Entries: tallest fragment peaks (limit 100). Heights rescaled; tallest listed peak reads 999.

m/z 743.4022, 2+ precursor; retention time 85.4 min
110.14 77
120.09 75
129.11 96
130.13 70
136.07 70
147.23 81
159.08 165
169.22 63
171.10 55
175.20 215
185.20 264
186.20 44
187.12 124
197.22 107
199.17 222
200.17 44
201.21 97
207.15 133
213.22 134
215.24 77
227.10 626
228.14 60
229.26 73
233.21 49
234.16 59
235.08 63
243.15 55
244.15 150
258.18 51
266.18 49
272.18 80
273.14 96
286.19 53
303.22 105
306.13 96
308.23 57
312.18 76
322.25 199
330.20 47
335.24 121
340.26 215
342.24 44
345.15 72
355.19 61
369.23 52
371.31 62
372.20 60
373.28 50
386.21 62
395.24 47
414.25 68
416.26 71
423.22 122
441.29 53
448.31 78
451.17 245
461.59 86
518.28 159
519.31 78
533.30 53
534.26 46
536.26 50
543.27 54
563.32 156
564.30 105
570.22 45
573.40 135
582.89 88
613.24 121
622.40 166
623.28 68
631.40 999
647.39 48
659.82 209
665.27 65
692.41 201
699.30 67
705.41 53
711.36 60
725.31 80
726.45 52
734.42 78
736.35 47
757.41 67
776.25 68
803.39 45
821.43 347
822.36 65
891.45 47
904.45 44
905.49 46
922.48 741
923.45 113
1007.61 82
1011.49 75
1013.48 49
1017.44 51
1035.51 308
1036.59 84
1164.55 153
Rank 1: [Glu->pyro-Glu]-ELPELTEEFIKR (confidence 0.70)
Measured neutral mass: 1484.790 Da
Matched peaks:
175.20  y1
303.22  y2
416.26  y3
563.32  y4
692.41  y5
821.43  y6
922.48  y7
1035.51  y8
518.28  y8^2+
1164.55  y9
582.89  y9^2+
631.40  y10^2+
322.25  b3
451.17  b4
564.30  b5
665.27  b6
923.45  b8
286.19  y2-17
803.39  y6-18
904.45  y7-18
207.15  b2-18
647.39  b6-18
197.22  a2
423.22  a4
536.26  a5
734.42  prec-18^2+
120.09  F immonium
822.36  y6 isotope
1036.59  y8 isotope

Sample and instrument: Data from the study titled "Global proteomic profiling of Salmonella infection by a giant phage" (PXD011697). Sample source (organism): Salmonella phage SPN3US. The proteins underwent trypsin digestion. Mass spectrometer: Orbitrap Fusion Lumos. Fragment masses are of low resolution, good to about 0.5 m/z.